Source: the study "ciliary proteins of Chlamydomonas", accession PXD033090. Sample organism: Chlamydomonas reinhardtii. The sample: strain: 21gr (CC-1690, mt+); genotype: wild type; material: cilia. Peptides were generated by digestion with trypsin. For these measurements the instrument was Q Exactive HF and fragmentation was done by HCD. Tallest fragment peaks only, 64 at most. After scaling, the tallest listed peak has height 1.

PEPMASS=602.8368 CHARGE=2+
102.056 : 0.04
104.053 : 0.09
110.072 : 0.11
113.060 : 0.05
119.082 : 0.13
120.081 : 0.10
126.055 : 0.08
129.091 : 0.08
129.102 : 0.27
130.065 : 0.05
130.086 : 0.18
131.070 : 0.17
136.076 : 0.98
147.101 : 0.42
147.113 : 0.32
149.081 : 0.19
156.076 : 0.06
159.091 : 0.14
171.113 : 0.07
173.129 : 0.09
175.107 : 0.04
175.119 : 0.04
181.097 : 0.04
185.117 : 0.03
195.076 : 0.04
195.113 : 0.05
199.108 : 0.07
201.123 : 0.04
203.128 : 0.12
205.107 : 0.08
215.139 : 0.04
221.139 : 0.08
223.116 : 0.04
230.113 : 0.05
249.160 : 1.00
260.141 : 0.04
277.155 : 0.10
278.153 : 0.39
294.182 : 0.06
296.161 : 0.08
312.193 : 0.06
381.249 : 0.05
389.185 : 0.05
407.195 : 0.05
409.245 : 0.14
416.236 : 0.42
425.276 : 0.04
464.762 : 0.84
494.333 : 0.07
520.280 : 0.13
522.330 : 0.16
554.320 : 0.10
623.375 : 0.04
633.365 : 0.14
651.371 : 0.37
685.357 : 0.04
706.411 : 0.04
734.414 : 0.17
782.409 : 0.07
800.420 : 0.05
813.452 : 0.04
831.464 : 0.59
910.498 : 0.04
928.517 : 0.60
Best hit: YIPPTLLEMK (99%)
Formula: C57H93N11O15S
Precursor error: +1.4 ppm
Bonds covered: 8 of 9
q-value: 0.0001
Annotated peaks: [(249.160, "a2"), (136.076, "Imm-Y"), (464.762, "y8 2+"), (928.517, "y8"), (831.464, "y7"), (416.236, "y7 2+"), (278.153, "y2"), (651.371, "int(PPTLLE)"), (147.113, "y1"), (129.102, "y1-H2O"), (130.086, "y1-NH3"), (734.414, "y6"), (522.330, "int(PPTLL)"), (409.245, "int(IPPT)"), (633.365, "y5"), (520.280, "y4"), (277.155, "b2"), (554.320, "int(PTLLE)"), (104.053, "Imm-M"), (296.161, "int(PPT)"), (199.108, "int(PT)"), (171.113, "int(PT-CO)"), (294.182, "int(PTL-H2O)"), (312.193, "int(PTL)"), (195.113, "int(PP)"), (389.185, "y3-H2O"), (407.195, "y3"), (685.357, "int(PTLLEM)"), (102.056, "Imm-E"), (813.452, "y7-H2O"), (215.139, "int(TL)"), (425.276, "int(PTLL)"), (181.097, "int(PT-H2O)"), (910.498, "y8-H2O"), (260.141, "y2-H2O")]